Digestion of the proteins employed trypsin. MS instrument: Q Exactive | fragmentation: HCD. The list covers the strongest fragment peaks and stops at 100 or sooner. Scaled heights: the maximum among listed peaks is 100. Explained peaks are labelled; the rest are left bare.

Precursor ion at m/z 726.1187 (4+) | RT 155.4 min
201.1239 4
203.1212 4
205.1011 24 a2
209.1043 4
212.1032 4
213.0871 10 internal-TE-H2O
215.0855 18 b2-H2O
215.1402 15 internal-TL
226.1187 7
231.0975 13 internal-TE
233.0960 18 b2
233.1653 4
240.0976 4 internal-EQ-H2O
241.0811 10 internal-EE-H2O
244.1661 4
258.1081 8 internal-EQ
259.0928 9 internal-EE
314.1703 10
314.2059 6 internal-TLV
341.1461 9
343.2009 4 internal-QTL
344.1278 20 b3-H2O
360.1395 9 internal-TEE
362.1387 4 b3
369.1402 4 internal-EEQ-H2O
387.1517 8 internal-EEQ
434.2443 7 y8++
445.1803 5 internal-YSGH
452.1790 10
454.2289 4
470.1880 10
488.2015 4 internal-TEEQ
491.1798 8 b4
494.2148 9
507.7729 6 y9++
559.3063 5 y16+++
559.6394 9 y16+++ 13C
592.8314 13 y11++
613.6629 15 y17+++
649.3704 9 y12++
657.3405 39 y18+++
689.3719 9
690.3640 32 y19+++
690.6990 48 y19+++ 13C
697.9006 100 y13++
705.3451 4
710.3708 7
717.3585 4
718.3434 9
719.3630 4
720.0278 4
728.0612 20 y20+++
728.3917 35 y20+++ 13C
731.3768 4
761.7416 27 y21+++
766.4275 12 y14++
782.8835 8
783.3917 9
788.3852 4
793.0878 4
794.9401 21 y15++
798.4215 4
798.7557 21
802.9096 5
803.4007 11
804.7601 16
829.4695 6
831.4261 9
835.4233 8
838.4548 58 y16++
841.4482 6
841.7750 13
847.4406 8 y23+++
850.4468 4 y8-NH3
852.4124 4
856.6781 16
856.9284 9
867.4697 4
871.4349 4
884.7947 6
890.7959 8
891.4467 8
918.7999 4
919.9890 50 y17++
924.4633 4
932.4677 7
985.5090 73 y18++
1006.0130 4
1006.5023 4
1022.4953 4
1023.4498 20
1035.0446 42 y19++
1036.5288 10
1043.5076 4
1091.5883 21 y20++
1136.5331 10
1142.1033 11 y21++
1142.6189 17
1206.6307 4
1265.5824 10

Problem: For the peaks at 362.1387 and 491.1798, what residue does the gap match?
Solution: The spacing of 129.0411 matches glutamate (E), whose residue mass is 129.0426.

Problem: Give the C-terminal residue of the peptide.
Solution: Arginine [R].

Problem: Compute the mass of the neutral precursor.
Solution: It comes to 2900.446 Da, via (m/z − 1.00728) × 4.

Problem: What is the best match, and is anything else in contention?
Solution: MTEEQTLVMYSGHPLGLFPSSPRAPR
Match probability: 99%